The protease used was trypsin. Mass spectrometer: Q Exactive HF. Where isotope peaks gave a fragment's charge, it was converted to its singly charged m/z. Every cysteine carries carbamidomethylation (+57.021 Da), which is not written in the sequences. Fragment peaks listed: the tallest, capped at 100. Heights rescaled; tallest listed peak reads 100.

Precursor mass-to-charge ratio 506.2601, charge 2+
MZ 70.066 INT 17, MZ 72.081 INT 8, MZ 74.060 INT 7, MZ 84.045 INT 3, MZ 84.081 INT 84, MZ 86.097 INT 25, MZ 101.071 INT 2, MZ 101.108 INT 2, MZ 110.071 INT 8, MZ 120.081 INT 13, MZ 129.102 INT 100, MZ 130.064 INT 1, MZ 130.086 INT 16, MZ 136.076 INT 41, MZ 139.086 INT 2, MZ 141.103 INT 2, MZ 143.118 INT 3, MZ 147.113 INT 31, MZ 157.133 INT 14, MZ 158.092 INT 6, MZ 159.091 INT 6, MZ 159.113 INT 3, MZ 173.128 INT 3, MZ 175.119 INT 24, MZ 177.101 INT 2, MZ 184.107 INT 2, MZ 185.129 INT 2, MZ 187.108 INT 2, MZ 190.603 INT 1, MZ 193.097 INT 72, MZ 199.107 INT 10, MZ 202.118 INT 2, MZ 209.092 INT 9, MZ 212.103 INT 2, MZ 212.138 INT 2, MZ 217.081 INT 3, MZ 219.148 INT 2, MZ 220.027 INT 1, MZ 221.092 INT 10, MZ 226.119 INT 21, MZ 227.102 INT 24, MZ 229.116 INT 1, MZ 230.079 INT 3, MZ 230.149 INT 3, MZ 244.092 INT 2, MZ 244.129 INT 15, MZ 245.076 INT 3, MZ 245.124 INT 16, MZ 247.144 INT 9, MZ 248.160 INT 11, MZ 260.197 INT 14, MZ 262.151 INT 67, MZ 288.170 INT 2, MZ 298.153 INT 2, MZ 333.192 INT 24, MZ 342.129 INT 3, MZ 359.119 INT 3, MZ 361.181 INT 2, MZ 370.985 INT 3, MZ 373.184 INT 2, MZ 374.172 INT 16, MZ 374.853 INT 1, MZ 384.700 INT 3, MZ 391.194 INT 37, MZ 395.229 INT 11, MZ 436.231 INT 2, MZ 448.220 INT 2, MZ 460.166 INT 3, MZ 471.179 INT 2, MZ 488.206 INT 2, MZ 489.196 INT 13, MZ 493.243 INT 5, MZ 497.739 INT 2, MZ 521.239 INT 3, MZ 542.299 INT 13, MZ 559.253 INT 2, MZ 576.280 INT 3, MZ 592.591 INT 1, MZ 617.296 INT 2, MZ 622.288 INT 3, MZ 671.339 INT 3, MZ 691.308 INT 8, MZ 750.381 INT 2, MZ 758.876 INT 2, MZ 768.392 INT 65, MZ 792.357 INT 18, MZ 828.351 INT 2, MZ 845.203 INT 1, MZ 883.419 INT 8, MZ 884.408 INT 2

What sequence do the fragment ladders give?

Precursor neutral mass is 1010.506 Da (m/z 506.2601, charge state 2+).

y series, C-terminal residue first, counted from water plus a proton (19.018):
y1 147.113: +128.095 = K
y2 248.160: +101.047 = T
y3 395.229: +147.069 = F
y4 542.299: +147.070 = F
y5 671.339: +129.040 = E
y6 768.392: +97.053 = P
y7 883.419: +115.027 = D
Remainder from the last y ion to MH+: 128.09 = K

b series, reading in from the N-terminus, initial value a proton (1.007):
b2 244.129: +243.122 = a gap that may be D + K, or R + S (this step gives no order)
b? 617.296: +373.167 = an unassigned stretch
Spacing between the final b ion and MH+ minus water: 376.21 = an unassigned stretch

The matched peptide is KDPEFFTK, calculated mass 1010.507 Da.

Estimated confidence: 0.99
Annotation: y_1 = 147.113 | y_2 = 248.160 | y_3 = 395.229 | y_4 = 542.299 | y_5 = 671.339 | y_6 = 768.392 | y_6^2 = 384.700 | y_7 = 883.419 | b_2 = 244.129 | b_5 = 617.296 | y_1-H2O = 129.102 | y_1-NH3 = 130.086 | y_2-H2O = 230.149 | y_6-H2O = 750.381 | b_2-H2O = 226.119 | b_2-NH3 = 227.102 | b_6-NH3^2 = 374.172 | a_1 = 101.108 | int DPE = 342.129 | int DPEF = 489.196 | int PEFF = 521.239 | int PEFFT = 622.288 | imm(P) = 70.066 | imm(T) = 74.060 | imm(E-H2O) = 84.045 | imm(K-NH3) = 84.081 | imm(F) = 120.081